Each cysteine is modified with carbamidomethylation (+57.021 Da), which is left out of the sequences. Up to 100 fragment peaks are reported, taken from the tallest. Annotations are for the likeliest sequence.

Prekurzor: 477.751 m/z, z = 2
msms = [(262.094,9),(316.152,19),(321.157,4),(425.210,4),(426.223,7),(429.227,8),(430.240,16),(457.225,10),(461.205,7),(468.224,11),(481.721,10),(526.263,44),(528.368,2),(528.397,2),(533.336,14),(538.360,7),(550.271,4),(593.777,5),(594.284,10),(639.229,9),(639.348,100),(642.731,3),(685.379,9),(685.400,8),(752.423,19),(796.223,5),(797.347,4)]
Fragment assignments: 425.21: y3 +SYR, 526.26: y4 +T, 639.35: y5 +I, 752.42: y6 +I, 316.15: b3 +DSI, 429.23: b4 +I, 321.16: y2-17
ID: DSIITSYR [near certain]
PTMs: none
Formula: C41H67N11O15
Cleavages seen: 4 of 7
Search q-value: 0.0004

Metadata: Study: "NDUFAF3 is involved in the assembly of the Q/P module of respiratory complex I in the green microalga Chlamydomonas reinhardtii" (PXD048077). Source organism: Chlamydomonas reinhardtii. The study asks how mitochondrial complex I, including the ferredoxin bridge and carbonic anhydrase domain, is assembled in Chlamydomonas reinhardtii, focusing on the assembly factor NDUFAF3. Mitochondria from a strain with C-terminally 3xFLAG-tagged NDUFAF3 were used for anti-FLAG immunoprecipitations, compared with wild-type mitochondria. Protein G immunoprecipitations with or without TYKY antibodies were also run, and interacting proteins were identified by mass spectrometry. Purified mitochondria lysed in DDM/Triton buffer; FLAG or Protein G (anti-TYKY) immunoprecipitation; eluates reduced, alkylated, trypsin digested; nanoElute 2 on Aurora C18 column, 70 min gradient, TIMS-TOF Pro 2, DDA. Recorded for this sample: material: purified mitochondria; extract: immunoprecipitation eluate. Proteolysis was carried out with trypsin. The experiment used Q Exactive as its mass spectrometer.